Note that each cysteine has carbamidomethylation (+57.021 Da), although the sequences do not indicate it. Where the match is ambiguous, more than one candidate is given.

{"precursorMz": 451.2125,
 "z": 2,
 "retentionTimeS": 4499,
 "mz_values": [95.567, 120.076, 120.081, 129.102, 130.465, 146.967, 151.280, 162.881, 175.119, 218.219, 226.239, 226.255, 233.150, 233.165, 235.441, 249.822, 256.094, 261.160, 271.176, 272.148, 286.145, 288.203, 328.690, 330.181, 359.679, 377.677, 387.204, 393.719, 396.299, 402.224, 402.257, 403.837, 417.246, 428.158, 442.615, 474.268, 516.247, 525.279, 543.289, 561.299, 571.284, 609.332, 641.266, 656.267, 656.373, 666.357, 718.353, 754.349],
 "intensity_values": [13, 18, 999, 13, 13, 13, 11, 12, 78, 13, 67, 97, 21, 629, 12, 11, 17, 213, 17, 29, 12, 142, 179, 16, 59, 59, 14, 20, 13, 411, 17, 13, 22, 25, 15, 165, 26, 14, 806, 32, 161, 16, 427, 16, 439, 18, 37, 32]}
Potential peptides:
#1 FLS(+79.97)GELR: high, 85%
#2 FLS(+79.97)GEIR: very low, 15%
Leucine and isoleucine cannot be told apart here.
PTMs: phosphorylation on S3 | Formula: C37H61N10O14P | Precursor neutral mass: 900.410 Da | Order taken from the database: none
Labelled peaks for the first candidate:
- 175.119: y1
- 288.203: y2
- 417.246: y3
- 474.268: y4
- 641.266: y5
- 754.349: y6
- 377.677: y6++
- 261.160: b2
- 428.158: b3
- 271.176: y2-NH3
- 543.289: y5-H3PO4
- 272.148: y5-H3PO4++
- 656.373: y6-H3PO4
- 328.690: y6-H3PO4++
- 330.181: b3-H3PO4
- 387.204: b4-H3PO4
- 516.247: b5-H3PO4
- 233.165: a2
- 402.224: precursor-H3PO4++
- 120.081: Imm-F

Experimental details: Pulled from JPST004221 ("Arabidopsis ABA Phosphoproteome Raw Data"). Derived from Arabidopsis thaliana. Phosphopeptides enriched by HAMMOC (hydroxy acid-modified metal oxide chromatography); label-free quantification by data-dependent acquisition on a Q Exactive. The sample: strain: Col-0; genotype: wild type; material: root; treatment: abscisic acid (ABA); dose: 50 µM; time: 0 min; extract: phosphopeptide enrichment (HAMMOC). The digesting enzyme was trypsin. MS instrument: Q Exactive | fragmentation: HCD.